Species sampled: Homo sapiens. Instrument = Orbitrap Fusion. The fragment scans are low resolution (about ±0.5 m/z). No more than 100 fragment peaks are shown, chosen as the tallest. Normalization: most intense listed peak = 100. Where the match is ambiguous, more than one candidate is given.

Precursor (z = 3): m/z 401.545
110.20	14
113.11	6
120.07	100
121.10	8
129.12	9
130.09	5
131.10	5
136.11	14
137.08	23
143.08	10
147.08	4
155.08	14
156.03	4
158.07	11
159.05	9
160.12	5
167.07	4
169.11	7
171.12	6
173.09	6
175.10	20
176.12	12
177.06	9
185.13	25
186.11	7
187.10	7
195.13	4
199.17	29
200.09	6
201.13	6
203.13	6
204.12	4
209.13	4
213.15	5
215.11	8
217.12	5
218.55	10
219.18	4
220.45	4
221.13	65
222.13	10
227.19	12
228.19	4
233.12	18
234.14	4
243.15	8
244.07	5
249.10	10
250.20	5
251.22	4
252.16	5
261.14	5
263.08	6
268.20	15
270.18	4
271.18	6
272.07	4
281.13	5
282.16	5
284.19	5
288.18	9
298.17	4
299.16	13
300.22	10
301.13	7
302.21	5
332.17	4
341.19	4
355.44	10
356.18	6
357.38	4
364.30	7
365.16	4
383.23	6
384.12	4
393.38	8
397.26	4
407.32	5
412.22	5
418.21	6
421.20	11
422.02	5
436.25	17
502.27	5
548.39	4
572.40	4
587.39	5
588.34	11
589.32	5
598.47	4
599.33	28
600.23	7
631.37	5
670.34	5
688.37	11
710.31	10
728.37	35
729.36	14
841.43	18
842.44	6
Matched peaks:
185.13	y1 +R(+10.01)
299.16	y2 +N
436.25	y3 +H
599.33	y4 +Y
728.37	y5 +E
841.43	y6 +L
421.20	y6(2+)
249.10	b2 +TF
710.31	y5-H2O
221.13	a2
110.20	Imm-H
120.07	Imm-F
136.11	Imm-Y
600.23	y4 isotope
729.36	y5 isotope
842.44	y6 isotope
Best hit: TFLLEYHNR(+10.01) 99%
Elemental formula: C49[13C]6H81N11[15N]4O15
Theoretical neutral mass: 1201.6119 Da
Matched intensity: 40%
Order taken from the database: T1-F2